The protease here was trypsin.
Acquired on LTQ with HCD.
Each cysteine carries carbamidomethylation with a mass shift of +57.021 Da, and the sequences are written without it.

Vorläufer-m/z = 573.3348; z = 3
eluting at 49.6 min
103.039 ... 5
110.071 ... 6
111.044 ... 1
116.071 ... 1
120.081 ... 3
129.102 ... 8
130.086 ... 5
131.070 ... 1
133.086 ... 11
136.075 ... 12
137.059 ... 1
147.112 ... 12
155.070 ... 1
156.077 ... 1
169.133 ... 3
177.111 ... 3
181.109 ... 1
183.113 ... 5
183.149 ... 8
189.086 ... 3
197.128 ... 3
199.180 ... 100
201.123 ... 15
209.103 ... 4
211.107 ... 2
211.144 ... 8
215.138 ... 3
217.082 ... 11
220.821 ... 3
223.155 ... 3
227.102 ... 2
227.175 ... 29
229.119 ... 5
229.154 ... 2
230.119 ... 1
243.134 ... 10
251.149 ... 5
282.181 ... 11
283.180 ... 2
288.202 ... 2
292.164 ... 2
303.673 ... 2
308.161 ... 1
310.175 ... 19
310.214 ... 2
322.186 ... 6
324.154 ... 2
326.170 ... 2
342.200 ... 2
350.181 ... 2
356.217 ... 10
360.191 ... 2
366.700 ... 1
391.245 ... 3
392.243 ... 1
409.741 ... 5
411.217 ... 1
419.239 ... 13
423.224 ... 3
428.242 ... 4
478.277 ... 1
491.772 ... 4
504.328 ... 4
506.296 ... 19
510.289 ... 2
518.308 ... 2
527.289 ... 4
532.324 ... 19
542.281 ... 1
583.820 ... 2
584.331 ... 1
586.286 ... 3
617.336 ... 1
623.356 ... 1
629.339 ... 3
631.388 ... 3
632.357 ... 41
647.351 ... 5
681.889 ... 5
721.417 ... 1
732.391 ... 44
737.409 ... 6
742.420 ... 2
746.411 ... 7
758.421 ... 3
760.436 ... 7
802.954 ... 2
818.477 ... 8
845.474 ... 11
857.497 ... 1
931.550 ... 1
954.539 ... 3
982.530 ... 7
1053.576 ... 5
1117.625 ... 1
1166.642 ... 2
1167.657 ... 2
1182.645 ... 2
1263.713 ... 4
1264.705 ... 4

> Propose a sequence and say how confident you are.
LIEVPLAHIPEPVYK
Confidence in the match: 99%

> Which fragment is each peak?
Imm-H (110.071), y1-H2O (129.102), y1-NH3 (130.086), Imm-Y (136.075), y1 (147.112), int. VP-CO (169.133), int. AH-CO (181.109), int. PL-CO (183.149), int. VP (197.128), a2 (199.180), int. EV-CO (201.123), int. AH (209.103), int. EV-H2O (211.107), int. PL (211.144), int. IE-CO (215.138), int. HI-CO (223.155), int. PE (227.102), b2 (227.175), int. EV (229.119), int. EV isotope (230.119), int. IE (243.134), int. HI (251.149), int. PLA (282.181), y2-H2O (292.164), int. EVP-H2O (308.161), y2 (310.175), int. VPL (310.214), int. LAH (322.186), int. PEP (324.154), int. EVP (326.170), int. IEV (342.200), b3 (356.217), int. PVY (360.191), y6^2 (366.700), int. PLAH (419.239), int. PEPV (423.224), y8^2 (491.772), y4 (506.296), y9^2 (527.289), int. PLAHI (532.324), int. PEPVY (586.286), y11-H2O^2 (623.356), y11^2 (632.357), y12^2 (681.889), y6 (732.391), y13-H2O^2 (737.409), y13^2 (746.411), y14^2 (802.954), y7 (845.474), y8 (982.530), y9 (1053.576), y11 (1263.713), y11 isotope (1264.705)

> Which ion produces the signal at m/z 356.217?
That's b3 at m/z 356.217, in other words the first 3 residues (LIE), charge 1+.